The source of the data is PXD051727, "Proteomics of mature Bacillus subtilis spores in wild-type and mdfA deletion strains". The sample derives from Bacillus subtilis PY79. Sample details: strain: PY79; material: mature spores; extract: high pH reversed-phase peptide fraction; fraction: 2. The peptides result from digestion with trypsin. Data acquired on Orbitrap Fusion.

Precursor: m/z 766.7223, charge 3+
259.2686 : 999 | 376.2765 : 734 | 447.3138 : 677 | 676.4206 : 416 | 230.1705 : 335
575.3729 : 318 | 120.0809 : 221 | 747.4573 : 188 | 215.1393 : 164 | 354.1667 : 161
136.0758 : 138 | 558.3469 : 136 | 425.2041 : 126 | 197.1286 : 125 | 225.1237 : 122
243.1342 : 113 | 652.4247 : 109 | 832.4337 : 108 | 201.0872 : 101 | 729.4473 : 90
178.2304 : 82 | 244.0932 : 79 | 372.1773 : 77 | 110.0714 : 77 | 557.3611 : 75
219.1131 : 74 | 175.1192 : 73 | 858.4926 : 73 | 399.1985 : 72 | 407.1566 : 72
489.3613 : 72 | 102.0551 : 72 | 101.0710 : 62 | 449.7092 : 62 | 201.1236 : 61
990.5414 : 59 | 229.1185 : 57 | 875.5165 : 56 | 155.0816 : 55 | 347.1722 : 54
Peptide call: ELEAFAQFGSDLDQATQAK(tmt)
Probability: 99%
Molecular formula: C98[13C]4H157N24[15N]O35 | Precursor error: +3.1 ppm | Bond coverage: 9 of 18 | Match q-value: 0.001 | Taxon: Bacillus subtilis | Observed mass: 2297.145 Da | Residues the ladder does not order: E1-L2, A4-L12
Annotated peaks: 376.2765 (y1), 447.3138 (y2), 575.3729 (y3), 676.4206 (y4), 747.4573 (y5), 875.5165 (y6), 990.5414 (y7), 243.1342 (b2), 372.1773 (b3), 557.3611 (y3-H2O), 558.3469 (y3-NH3), 729.4473 (y5-H2O), 858.4926 (y6-NH3), 225.1237 (b2-H2O), 354.1667 (b3-H2O), 425.2041 (b4-H2O), 102.0551 (a1), 215.1393 (a2), 201.0872 (internal EA), 201.1236 (internal DL-CO), 219.1131 (internal AF), 229.1185 (internal DL), 244.0932 (internal DQ), 347.1722 (internal FAQ), 407.1566 (internal FGSD), 101.0710 (immonium Q), 120.0809 (immonium F), 230.1705 (intact tag)